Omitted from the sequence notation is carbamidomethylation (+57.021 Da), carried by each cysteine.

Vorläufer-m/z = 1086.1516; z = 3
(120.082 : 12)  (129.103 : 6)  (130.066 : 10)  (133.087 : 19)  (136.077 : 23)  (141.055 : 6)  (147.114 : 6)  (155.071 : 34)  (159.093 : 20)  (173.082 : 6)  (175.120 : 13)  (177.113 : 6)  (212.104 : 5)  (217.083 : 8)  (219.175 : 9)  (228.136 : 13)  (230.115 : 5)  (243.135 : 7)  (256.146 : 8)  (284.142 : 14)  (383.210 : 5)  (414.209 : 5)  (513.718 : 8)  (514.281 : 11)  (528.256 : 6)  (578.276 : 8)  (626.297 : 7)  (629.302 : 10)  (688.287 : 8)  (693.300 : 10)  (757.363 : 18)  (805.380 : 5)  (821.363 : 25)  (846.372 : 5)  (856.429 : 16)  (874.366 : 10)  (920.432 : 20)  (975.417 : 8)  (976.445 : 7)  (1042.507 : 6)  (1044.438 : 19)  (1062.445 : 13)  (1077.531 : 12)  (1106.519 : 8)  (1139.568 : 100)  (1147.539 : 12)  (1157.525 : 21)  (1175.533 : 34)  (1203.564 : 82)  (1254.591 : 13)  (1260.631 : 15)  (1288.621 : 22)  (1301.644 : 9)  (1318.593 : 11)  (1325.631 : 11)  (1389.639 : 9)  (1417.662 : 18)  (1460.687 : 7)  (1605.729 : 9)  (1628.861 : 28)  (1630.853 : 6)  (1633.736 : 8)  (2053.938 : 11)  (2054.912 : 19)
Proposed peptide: RDAANCWTSLLESEYAADPWVQDQM[+15.9949]QR
Probability: 99%
PTMs: oxidation on M25 | Calculated mass: 3255.4350 Da | Precursor error: -0.6 ppm | Cleavages seen: 19 of 26 | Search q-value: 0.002 | From protein: NudC domain-containing protein 2 (NUDCD2, Q8WVJ2) | Taxon: Homo sapiens | Neutral mass: 3255.433 Da | Stretches of unproven order: R1-A4, S13-E14, Y15-A16, Q24-Q26
Peak labels:
ion	m/z
y1	175.120
y4	578.276
y5	693.300
y6	821.363
y7	920.432
y8	1106.519
y9	1203.564
y10	1318.593
y11	1389.639
b4	414.209
b5	528.256
b6	688.287
b7	874.366
b8	975.417
b9	1062.445
b10	1175.533
b11	1288.621
b12	1417.662
b14	1633.736
y5-CH4SO	629.302
y6-CH4SO	757.363
y7-CH4SO	856.429
y8-CH4SO	1042.507
y9-CH4SO	1139.568
y10-CH4SO	1254.591
y11-CH4SO	1325.631
y13-H2O	1605.729
b9-H2O	1044.438
b10-H2O	1157.525
a7	846.372
a10	1147.539
a11	1260.631
int. ES	217.083
int. VQ	228.136
int. LE	243.135
int. PW-CO	256.146
int. PW	284.142
int. PWV	383.210
int. PWVQD	626.297
immonium Y	136.077
immonium W	159.093

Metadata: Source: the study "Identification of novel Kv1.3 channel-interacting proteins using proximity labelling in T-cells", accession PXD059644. organism=Homo sapiens. Conditions of this sample: strain: Jurkat clone E6-1; material: cells; medium: RPMI-1640 with 10% FBS. Proteolysis was carried out with trypsin. Measured on Q Exactive. Processing: isotope clusters collapsed and converted to charge 1; other peaks left as measured.